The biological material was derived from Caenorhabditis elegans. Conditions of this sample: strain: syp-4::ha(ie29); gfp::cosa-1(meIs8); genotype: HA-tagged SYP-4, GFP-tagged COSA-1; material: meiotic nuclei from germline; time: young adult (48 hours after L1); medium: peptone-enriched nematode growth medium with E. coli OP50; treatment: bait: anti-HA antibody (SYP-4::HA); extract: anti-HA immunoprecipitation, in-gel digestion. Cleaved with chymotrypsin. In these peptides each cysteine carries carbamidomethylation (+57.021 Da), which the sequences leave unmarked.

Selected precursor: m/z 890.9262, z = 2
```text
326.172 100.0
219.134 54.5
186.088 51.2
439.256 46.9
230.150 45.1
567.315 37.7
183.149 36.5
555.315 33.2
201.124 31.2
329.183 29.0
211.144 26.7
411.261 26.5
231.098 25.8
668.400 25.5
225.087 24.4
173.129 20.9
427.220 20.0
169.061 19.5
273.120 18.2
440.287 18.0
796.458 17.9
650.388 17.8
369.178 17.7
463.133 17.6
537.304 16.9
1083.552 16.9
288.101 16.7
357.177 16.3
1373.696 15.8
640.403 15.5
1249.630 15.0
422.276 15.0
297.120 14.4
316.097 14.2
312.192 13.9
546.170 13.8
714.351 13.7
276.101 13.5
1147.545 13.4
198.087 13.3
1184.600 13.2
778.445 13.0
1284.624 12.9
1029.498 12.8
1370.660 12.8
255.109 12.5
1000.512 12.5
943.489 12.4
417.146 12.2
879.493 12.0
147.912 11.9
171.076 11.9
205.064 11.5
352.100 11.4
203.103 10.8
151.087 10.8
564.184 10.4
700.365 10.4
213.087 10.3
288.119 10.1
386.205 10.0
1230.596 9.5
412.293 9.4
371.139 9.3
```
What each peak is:
ion	m/z
y2	219.13
b2	230.15
b4	440.29
b5	555.32
b6	668.40
b7	796.46
b8	943.49
b9	1000.51
b10	1147.55
y2-H2O	201.12
y3-H2O	329.18
y4-H2O	386.21
b4-H2O	422.28
b5-H2O	537.30
b6-H2O	650.39
b7-H2O	778.45
b8-CH4SO	879.49
b10-CH4SO	1083.55
b11-CH4SO	1184.60
b11-H2O	1230.60
b13-CH4SO	1370.66
a4	412.29
a6	640.40
internal GQS-H2O	255.11
internal GQS	273.12
internal TEG	288.12
internal TPI	312.19
internal PID	326.17
internal M(+15.99)GM(+15.99)	352.10
internal DIQ	357.18
internal TPID	427.22
internal PIDI	439.26
internal PIDIQ	567.32
internal PIDIQM(+15.99)	714.35
Putative peptide: KTPIDIQM(+15.99)GM(+15.99)TEGQSL
Certainty: 98%
Molecular formula: C73H125N19O28S2; Precursor error: -0.2 ppm; Share of listed intensity explained: 59%; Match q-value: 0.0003; Taxon: Caenorhabditis elegans; Neutral mass: 1779.838 Da; Residues whose order the peaks leave open: K1-T2, P3-I4, T11-Q14, S15-L16